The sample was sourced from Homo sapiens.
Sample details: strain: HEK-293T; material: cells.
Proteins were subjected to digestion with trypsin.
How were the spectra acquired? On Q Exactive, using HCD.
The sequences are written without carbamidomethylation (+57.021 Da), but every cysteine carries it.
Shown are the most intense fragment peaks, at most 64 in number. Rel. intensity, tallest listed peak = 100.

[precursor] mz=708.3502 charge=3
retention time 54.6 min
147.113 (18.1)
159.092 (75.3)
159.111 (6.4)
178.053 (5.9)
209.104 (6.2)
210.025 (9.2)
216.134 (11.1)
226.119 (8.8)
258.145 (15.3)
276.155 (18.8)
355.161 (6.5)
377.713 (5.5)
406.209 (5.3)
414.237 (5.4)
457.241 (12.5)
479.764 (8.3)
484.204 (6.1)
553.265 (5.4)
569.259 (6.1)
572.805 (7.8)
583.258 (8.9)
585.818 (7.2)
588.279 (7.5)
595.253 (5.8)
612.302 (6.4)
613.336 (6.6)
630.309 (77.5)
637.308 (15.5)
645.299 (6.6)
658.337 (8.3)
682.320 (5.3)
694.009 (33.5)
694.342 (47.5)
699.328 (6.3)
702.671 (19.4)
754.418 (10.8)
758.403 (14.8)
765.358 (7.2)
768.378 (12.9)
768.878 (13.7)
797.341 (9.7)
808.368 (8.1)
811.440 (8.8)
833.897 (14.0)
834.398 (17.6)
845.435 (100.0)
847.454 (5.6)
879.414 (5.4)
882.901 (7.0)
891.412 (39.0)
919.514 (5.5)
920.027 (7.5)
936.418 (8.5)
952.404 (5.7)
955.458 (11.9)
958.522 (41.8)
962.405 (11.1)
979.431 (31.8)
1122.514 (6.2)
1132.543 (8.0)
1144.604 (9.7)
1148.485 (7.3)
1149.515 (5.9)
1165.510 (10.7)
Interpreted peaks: y1 +K at 147.113 | y2 +E at 276.155 | y5 +PQE at 630.309 | y6 +K at 758.403 | y7 +S at 845.435 | y8 +I at 958.522 | y8++ at 479.764 | y9 +W at 1144.604 | y9++ at 572.805 | y11++ +GN at 658.337 | y13++ +GY at 768.378 | y14++ +M at 833.897 | y15++ +D at 891.412 | y16++ +K at 955.458 | y16+++ at 637.308 | b4 at 457.241 | b5 +M at 588.279 | b6 +G at 645.299 | b7 +Y at 808.368 | b9 +GN at 979.431 | b10 +W at 1165.510 | b10++ at 583.258 | y2-H2O at 258.145 | y5-H2O at 612.302 | y15-NH3++ at 882.901 | b9-NH3 at 962.405 | b10-NH3 at 1148.485 | precursor-NH3+++ at 702.671 | SK internal at 216.134 | PQ internal at 226.119 | PQE internal at 355.161 | PQEE internal at 484.204 | immonium W at 159.092 | y13++ iso1 at 768.878 | y14++ iso1 at 834.398
Peptide candidates: {"[Carbamyl]-GLKDMGYGNWISKPQEEK": "moderate, 75%"}
Measured neutral mass: 2122.029 Da